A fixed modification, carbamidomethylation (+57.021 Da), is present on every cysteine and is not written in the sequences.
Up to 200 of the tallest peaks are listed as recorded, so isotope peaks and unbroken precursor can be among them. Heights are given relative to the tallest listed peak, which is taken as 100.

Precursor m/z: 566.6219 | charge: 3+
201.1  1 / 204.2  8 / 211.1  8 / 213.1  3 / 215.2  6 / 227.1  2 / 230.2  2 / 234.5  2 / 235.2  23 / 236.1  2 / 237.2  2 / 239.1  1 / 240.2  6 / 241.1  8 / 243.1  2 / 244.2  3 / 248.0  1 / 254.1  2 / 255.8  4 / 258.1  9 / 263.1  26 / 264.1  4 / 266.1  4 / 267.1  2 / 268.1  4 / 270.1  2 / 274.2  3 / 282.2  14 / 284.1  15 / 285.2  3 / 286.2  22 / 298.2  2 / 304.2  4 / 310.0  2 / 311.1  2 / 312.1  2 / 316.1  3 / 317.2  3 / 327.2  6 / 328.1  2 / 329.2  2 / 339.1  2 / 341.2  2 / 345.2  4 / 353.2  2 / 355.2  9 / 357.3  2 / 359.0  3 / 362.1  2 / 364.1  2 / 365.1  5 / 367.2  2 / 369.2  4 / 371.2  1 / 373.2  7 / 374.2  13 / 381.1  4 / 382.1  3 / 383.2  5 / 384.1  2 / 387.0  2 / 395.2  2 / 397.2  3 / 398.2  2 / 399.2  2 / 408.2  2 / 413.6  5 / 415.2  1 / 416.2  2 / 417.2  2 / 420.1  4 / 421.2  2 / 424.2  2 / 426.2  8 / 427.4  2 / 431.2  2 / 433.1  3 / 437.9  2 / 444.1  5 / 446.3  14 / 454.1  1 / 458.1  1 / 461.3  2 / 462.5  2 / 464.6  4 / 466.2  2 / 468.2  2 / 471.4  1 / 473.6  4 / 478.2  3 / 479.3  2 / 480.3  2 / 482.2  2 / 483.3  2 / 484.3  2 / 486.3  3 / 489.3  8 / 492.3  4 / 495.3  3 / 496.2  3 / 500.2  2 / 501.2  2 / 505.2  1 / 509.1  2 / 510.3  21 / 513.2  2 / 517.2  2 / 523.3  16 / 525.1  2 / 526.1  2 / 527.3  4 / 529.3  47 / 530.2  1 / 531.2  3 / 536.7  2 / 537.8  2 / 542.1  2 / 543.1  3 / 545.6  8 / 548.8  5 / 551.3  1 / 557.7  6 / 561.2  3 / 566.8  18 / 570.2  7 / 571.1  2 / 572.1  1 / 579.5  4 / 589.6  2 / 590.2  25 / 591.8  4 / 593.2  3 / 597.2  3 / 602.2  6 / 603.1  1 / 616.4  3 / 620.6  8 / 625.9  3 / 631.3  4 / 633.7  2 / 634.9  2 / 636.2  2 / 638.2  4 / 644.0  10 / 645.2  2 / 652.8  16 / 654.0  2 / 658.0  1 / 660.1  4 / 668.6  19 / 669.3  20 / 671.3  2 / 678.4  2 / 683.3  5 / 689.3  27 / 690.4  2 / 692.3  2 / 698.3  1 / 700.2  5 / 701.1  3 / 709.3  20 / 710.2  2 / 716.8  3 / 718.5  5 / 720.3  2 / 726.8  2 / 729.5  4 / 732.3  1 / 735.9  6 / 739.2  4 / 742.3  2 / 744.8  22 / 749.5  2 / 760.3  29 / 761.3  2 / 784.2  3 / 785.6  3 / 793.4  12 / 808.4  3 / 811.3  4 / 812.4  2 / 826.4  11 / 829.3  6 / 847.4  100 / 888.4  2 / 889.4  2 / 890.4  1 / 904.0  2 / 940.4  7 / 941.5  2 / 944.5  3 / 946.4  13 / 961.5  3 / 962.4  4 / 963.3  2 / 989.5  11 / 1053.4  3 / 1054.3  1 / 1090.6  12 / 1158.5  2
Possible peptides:
- VYVPGEIEQLHEER - firm
Calculated monoisotopic mass: 1696.8420 Da; Matched intensity: 12%; Protein match: Uncharacterized oxidoreductase YjmC (yjmC, O34736); Organism: Bacillus subtilis; Observed mass: 1696.844 Da; Order not fixed by the main ion series: V1-Y2, P4-I7, H11-E12, E13-R14
Labelled peaks:
304.2 → y2 +ER
570.2 → y4 +HE
683.3 → y5 +L
811.3 → y6 +Q
940.4 → y7 +E
669.3 → y11++
446.3 → y11+++
263.1 → b2 +VY
793.4 → y6-H2O
235.2 → a2
571.1 → y4 isotope
812.4 → y6 isotope
941.5 → y7 isotope

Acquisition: Origin (species): Bacillus subtilis subsp. subtilis NCIB 3610 = ATCC 6051 = DSM 10. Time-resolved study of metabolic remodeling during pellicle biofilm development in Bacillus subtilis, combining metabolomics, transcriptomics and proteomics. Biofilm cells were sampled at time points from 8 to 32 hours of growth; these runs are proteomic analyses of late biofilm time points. The sample: strain: NCIB 3610; material: pellicle biofilm cells; time: 32 h. Enzyme used for proteolysis: trypsin. Method used for fragmentation: HCD. Expect fragment mass errors of up to 0.5 m/z.